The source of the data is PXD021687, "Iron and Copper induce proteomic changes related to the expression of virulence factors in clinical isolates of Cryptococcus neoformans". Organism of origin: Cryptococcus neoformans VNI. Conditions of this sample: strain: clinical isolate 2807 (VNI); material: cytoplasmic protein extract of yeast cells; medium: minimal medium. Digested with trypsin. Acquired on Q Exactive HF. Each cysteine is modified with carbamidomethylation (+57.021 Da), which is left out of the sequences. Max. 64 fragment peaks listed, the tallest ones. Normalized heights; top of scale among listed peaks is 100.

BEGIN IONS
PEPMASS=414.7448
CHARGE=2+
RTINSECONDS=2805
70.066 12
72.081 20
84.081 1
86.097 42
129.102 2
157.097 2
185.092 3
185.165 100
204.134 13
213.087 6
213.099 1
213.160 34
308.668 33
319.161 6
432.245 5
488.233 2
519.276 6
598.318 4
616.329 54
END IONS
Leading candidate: VIKGM(ox)HK - toss-up
Annotated peaks: 72.08 = imm V; 84.08 = imm K-NH3; 86.10 = imm L/I; 129.10 = y1-H2O+; 185.17 = a2+; 213.16 = b2+; 308.67 = y5++; 488.23 = y4+; 616.33 = y5+